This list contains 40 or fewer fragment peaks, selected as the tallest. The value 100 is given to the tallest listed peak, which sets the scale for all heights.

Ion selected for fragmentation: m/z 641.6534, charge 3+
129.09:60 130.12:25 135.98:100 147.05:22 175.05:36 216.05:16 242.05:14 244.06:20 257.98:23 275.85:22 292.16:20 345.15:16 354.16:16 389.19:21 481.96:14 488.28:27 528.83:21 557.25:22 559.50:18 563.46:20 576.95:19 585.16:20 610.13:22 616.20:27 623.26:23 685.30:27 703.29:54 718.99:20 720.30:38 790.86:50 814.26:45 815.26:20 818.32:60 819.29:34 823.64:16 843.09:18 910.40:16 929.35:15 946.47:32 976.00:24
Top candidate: KDAEIQEYQDSGAVLTR
ID confidence: very strong
Molecular formula: C81H131N23O31 | Calculated monoisotopic mass: 1921.9381 Da | Explained intensity: 49% | Backbone bonds with an ion: 11 of 16 | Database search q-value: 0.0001 | Observed mass: 1921.938 Da
Explained peaks: y1 = 175.05, y3 = 389.19, y4 = 488.28, y6 = 616.20, y7 = 703.29, y8 = 818.32, y9 = 946.47, b2 = 244.06, b5 = 557.25, b6 = 685.30, b7 = 814.26, a2 = 216.05, imm Y = 135.98, b7 isotope = 815.26, y8 isotope = 819.29

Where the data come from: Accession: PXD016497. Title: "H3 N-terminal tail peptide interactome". The sample was sourced from Xenopus laevis. The study asks why the histone variant H3.3, and in particular its serine 31, is required for Xenopus gastrulation. Biotinylated H3.3 N-terminal tail peptides (wild type, S31A, phospho-mimic S31D) were used as baits in pull-downs from interphase or mitotic Xenopus egg extracts to identify proteins attracted or repelled by the S31 change. Sample conditions: material: egg extract; extract: biotinylated H3.3 N-terminal tail peptide pull-down, streptavidin beads. Digestion protease: trypsin. Recorded with HCD fragmentation (instrument: Orbitrap Fusion). Fragments were measured at unit resolution, so match them within 0.5 m/z.